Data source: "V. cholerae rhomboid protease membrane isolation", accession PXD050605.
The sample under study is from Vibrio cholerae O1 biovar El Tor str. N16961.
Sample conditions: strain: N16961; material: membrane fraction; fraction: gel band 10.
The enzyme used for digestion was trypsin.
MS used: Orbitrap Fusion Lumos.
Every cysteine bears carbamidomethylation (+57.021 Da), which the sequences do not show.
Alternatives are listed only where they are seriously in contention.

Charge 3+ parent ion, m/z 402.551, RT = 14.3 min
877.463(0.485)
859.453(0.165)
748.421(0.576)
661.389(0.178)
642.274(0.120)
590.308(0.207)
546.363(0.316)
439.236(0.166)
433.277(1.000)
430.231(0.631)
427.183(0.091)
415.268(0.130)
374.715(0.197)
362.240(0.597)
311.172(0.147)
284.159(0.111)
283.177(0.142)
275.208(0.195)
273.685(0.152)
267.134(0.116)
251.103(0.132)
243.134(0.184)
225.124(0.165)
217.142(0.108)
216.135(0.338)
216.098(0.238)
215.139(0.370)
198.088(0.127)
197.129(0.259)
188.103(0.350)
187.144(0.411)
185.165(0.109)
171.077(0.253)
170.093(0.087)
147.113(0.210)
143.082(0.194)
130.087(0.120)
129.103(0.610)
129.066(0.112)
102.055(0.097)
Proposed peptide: NTIESDLASKK
Chance of being right: 0.99
Mods: none; Chemical formula: C50H88N14O20; Theoretical neutral mass: 1204.6299 Da; Share of listed intensity explained: 85%; Cleavages seen: 9 of 10; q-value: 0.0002; Neutral mass: 1204.631 Da; Residues whose order the peaks leave open: N1-T2
Peak labels:
877.463(0.485) <y8>
859.453(0.165) <y8-H2O>
748.421(0.576) <y7>
661.389(0.178) <y6>
642.274(0.120) <b6-H2O>
590.308(0.207) <n/a>
546.363(0.316) <y5>
439.236(0.166) <y8++>
433.277(1.000) <y4>
430.231(0.631) <y8-H2O++>
427.183(0.091) <n/a>
415.268(0.130) <y4-H2O>
374.715(0.197) <y7++>
362.240(0.597) <y3>
311.172(0.147) <b3-H2O>
284.159(0.111) <n/a>
283.177(0.142) <n/a>
275.208(0.195) <y2>
273.685(0.152) <y5++>
267.134(0.116) <n/a>
251.103(0.132) <n/a>
243.134(0.184) <IE internal>
225.124(0.165) <IE-H2O internal>
217.142(0.108) <y4++>
216.135(0.338) <SK internal>
216.098(0.238) <b2>
215.139(0.370) <TI internal>
198.088(0.127) <b2-H2O>
197.129(0.259) <TI-H2O internal>
188.103(0.350) <a2>
187.144(0.411) <TI-CO internal>
185.165(0.109) <n/a>
171.077(0.253) <n/a>
170.093(0.087) <n/a>
147.113(0.210) <y1>
143.082(0.194) <n/a>
130.087(0.120) <y1-NH3>
129.103(0.610) <y1-H2O>
129.066(0.112) <n/a>
102.055(0.097) <imm E>